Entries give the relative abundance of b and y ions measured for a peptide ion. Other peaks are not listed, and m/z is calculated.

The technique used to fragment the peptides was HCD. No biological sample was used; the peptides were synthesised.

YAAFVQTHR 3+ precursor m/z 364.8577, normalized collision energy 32
156.5926 / 0.01 (y2^2)
175.1190 / 1.00 (y1)
207.1164 / 0.62 (y3^2)
235.1077 / 0.24 (b2)
271.1457 / 0.03 (y4^2)
306.1448 / 0.11 (b3)
312.1779 / 0.20 (y2)
320.6799 / 0.08 (y5^2)
394.2141 / 0.05 (y6^2)
413.2256 / 0.51 (y3)
541.2841 / 0.99 (y4)
640.3525 / 0.72 (y5)
787.4210 / 0.25 (y6)
858.4581 / 0.03 (y7)

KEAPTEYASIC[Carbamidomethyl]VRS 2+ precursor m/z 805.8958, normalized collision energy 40
258.1448 / 0.29 (b2)
329.1819 / 0.49 (b3)
361.2194 / 0.14 (y3)
521.2501 / 0.26 (y4)
634.3341 / 0.34 (y5)
721.3661 / 0.51 (y6)
792.4033 / 0.71 (y7)
955.4666 / 1.00 (y8)
1084.5092 / 0.40 (y9)
1185.5569 / 0.63 (y10)
1282.6096 / 0.94 (y11)
1353.6467 / 0.26 (y12)

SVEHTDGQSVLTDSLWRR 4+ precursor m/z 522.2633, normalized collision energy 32
175.1190 / 0.10 (y1)
187.1077 / 0.13 (b2)
359.2114 / 0.32 (y5^2)
416.7249 / 0.05 (y6^2)
427.6856 / 0.01 (b8^2)
453.2092 / 0.06 (b4)
467.2487 / 0.31 (y7^2)
517.2994 / 0.02 (y3)
523.7907 / 1.00 (y8^2)
554.2569 / 0.03 (b5)
573.3250 / 0.26 (y9^2)
616.8409 / 0.53 (y10^2)
633.9818 / 0.01 (y16^3)
669.2839 / 0.06 (b6)
680.8702 / 0.02 (y11^2)
709.3810 / 0.07 (y12^2)
717.4155 / 0.03 (y5)
726.3053 / 0.08 (b7)
766.8944 / 0.03 (y13^2)
854.3639 / 0.08 (b8)
941.3959 / 0.06 (b9)

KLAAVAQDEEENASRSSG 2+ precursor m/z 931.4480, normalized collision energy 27
242.1863 / 0.19 (b2)
313.2234 / 0.28 (b3)
384.2605 / 0.42 (b4)
406.2045 / 0.07 (y4)
483.3289 / 1.00 (b5)
493.2365 / 0.22 (y5)
554.3661 / 0.45 (b6)
564.2736 / 0.13 (y6)
678.3165 / 0.32 (y7)
682.4246 / 0.28 (b7)
690.2871 / 0.04 (y13^2)
797.4516 / 0.35 (b8)
806.8999 / 0.28 (b15^2)
807.3591 / 0.29 (y8)
810.8585 / 0.08 (y16^2)
850.4159 / 0.21 (b16^2)
867.4005 / 0.15 (y17^2)
893.9319 / 0.25 (b17^2)
926.4942 / 0.16 (b9)
936.4017 / 0.26 (y9)
1055.5367 / 0.11 (b10)
1065.4443 / 0.45 (y10)
1180.4713 / 0.49 (y11)
1184.5793 / 0.11 (b11)
1298.6223 / 0.04 (b12)
1308.5298 / 0.49 (y12)
1369.6594 / 0.05 (b13)
1379.5670 / 0.95 (y13)
1478.6354 / 0.20 (y14)
1549.6725 / 0.07 (y15)
1620.7096 / 0.04 (y16)

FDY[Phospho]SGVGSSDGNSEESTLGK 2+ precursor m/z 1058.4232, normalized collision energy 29
147.1128 / 0.05 (y1)
204.1343 / 0.31 (y2)
263.1026 / 0.11 (b2)
317.2183 / 0.15 (y3)
418.2660 / 0.07 (y4)
505.2980 / 0.19 (y5)
506.1323 / 0.48 (b3)
593.1643 / 0.25 (b4)
634.3406 / 0.14 (y6)
650.1858 / 0.27 (b5)
749.2542 / 0.23 (b6)
763.3832 / 0.05 (y7)
806.2756 / 0.11 (b7)
850.4153 / 0.16 (y8)
964.4582 / 0.04 (y9)
1021.4796 / 0.26 (y10)
1223.5386 / 0.35 (y12)
1310.5707 / 0.23 (y13)
1367.5922 / 1.00 (y14)
1523.6820 / 0.25 (y16)
1610.7140 / 0.11 (y17)

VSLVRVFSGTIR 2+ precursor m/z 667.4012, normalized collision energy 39
175.1190 / 1.00 (y1)
187.1077 / 0.27 (b2)
288.2030 / 0.08 (y2)
300.1918 / 0.16 (b3)
389.2507 / 0.02 (y3)
399.2602 / 0.06 (b4)
446.2722 / 0.08 (y4)
468.2747 / 0.06 (y8^2)
517.8089 / 0.06 (y9^2)
523.8033 / 0.01 (b10^2)
533.3042 / 0.18 (y5)
555.3613 / 0.16 (b5)
574.3510 / 0.07 (y10^2)
617.8669 / 0.05 (y11^2)
654.4297 / 0.04 (b6)
680.3726 / 0.43 (y6)
779.4410 / 0.47 (y7)
801.4981 / 0.05 (b7)
888.5302 / 0.05 (b8)
935.5421 / 0.02 (y8)
945.5516 / 0.13 (b9)
1046.5994 / 0.21 (b10)
1159.6833 / 0.06 (b11)

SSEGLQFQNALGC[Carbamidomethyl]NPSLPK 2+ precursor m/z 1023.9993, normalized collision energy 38
147.1128 / 0.15 (y1)
175.0713 / 0.13 (b2)
244.1656 / 1.00 (y2)
304.1139 / 0.05 (b3)
357.2496 / 0.12 (y3)
361.1354 / 0.24 (b4)
444.2816 / 0.05 (y4)
474.2195 / 0.13 (b5)
541.3344 / 0.56 (y5)
602.2780 / 0.07 (b6)
655.3774 / 0.11 (y6)
749.3464 / 0.04 (b7)
815.4080 / 0.06 (y7)
872.4294 / 0.32 (y8)
985.5135 / 0.15 (y9)
1056.5507 / 0.11 (y10)
1062.4851 / 0.02 (b10)
1170.5936 / 0.12 (y11)
1298.6521 / 0.06 (y12)
1445.7206 / 0.07 (y13)
1573.7792 / 0.01 (y14)

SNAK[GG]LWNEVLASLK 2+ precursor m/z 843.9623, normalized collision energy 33
147.1128 / 0.11 (y1)
202.0822 / 0.26 (b2)
260.1969 / 0.10 (y2)
273.1194 / 0.14 (b3)
347.2289 / 0.21 (y3)
418.2660 / 0.24 (y4)
515.2573 / 0.16 (b4)
531.3501 / 0.23 (y5)
628.3413 / 0.14 (b5)
630.4185 / 0.11 (y6)
707.9062 / 0.11 (y11^2)
743.4248 / 0.10 (y12^2)
759.4611 / 0.13 (y7)
814.4206 / 0.08 (b6)
873.5040 / 0.39 (y8)
1059.5834 / 1.00 (y9)
1156.5746 / 0.06 (b9)
1172.6674 / 0.84 (y10)
1414.8053 / 0.10 (y11)

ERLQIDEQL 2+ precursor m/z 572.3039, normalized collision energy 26
132.1019 / 0.23 (y1)
260.1605 / 0.23 (y2)
264.1505 / 0.01 (b4^2)
286.1510 / 0.10 (b2)
320.6925 / 0.01 (b5^2)
378.2060 / 0.09 (b6^2)
389.2031 / 0.04 (y3)
399.2350 / 0.06 (b3)
442.7273 / 0.33 (b7^2)
504.2300 / 0.06 (y4)
506.7565 / 0.22 (b8^2)
527.2936 / 0.51 (b4)
617.3141 / 0.04 (y5)
640.3777 / 1.00 (b5)
755.4046 / 0.84 (b6)
858.4567 / 0.01 (y7)
884.4472 / 0.95 (b7)
1012.5058 / 0.64 (b8)

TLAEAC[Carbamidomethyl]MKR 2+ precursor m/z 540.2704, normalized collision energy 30
175.1190 / 0.09 (y1)
215.1390 / 0.37 (b2)
286.1761 / 0.10 (b3)
303.2139 / 0.02 (y2)
333.1647 / 0.06 (y5^2)
397.6860 / 0.04 (y6^2)
415.2187 / 0.03 (b4)
433.2046 / 0.40 (y7^2)
434.2544 / 0.03 (y3)
489.7466 / 0.13 (y8^2)
594.2850 / 0.11 (y4)
665.3221 / 0.29 (y5)
794.3647 / 0.30 (y6)
865.4019 / 1.00 (y7)
978.4860 / 0.02 (y8)

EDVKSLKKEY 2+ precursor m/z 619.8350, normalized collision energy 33
182.0812 / 0.34 (y1)
245.0768 / 0.81 (b2)
311.1237 / 0.13 (y2)
344.1452 / 0.18 (b3)
439.2187 / 0.51 (y3)
448.2660 / 0.31 (y7^2)
464.7767 / 0.26 (b8^2)
472.2402 / 0.07 (b4)
497.8002 / 0.91 (y8^2)
529.2980 / 1.00 (b9^2)
555.3137 / 0.22 (y9^2)
559.2722 / 0.18 (b5)
567.3137 / 0.41 (y4)
672.3563 / 0.19 (b6)
680.3978 / 0.24 (y5)
767.4298 / 0.90 (y6)
800.4512 / 0.15 (b7)
895.5247 / 0.53 (y7)
928.5462 / 0.24 (b8)
994.5931 / 0.07 (y8)
1057.5887 / 0.07 (b9)

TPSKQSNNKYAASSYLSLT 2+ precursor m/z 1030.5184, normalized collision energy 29
120.0655 / 0.03 (y1)
199.1077 / 0.22 (b2)
233.1496 / 0.08 (y2)
286.1397 / 0.06 (b3)
320.1816 / 0.04 (y3)
414.2347 / 0.25 (b4)
433.2657 / 0.06 (y4)
542.2933 / 0.24 (b5)
574.7884 / 0.06 (b10^2)
596.3290 / 0.05 (y5)
610.3069 / 0.08 (b11^2)
629.3253 / 0.12 (b6)
645.8255 / 0.15 (b12^2)
689.3415 / 0.14 (b13^2)
732.8575 / 0.27 (b14^2)
743.3682 / 0.14 (b7)
770.3931 / 0.04 (y7)
814.3892 / 0.72 (b15^2)
823.9047 / 0.05 (y15^2)
857.4112 / 0.30 (b8)
870.9312 / 1.00 (b16^2)
914.4472 / 0.94 (b17^2)
931.4681 / 0.08 (y17^2)
970.9893 / 0.58 (b18^2)
979.9945 / 0.07 (y18^2)
985.5061 / 0.20 (b9)
1148.5695 / 0.18 (b10)
1203.6256 / 0.04 (y11)
1219.6066 / 0.23 (b11)
1290.6437 / 0.28 (b12)
1377.6757 / 0.15 (b13)
1464.7078 / 0.12 (b14)
1518.7434 / 0.07 (y14)
1627.7711 / 0.08 (b15)
1740.8551 / 0.07 (b16)

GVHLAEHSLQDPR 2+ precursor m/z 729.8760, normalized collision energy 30
175.1190 / 0.04 (y1)
272.1717 / 1.00 (y2)
294.1561 / 0.15 (b3)
407.2401 / 0.07 (b4)
478.2773 / 0.04 (b5)
607.3198 / 0.06 (b6)
651.8311 / 0.07 (y11^2)
715.3734 / 0.04 (y6)
744.3787 / 0.04 (b7)
831.4108 / 0.03 (b8)
852.4323 / 0.07 (y7)
981.4749 / 0.05 (y8)
1052.5120 / 0.11 (y9)
1072.5535 / 0.02 (b10)
1165.5961 / 0.05 (y10)
1187.5803 / 0.42 (b11)

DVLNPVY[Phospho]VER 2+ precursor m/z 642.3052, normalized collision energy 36
175.1190 / 0.12 (y1)
215.1026 / 0.40 (b2)
304.1616 / 0.05 (y2)
328.1867 / 0.07 (b3)
373.1677 / 0.01 (y5^2)
403.2299 / 0.04 (y3)
421.6940 / 0.38 (y6^2)
646.2596 / 0.20 (y4)
745.3280 / 0.13 (y5)
842.3808 / 1.00 (y6)
956.4237 / 0.22 (y7)
1069.5078 / 0.07 (y8)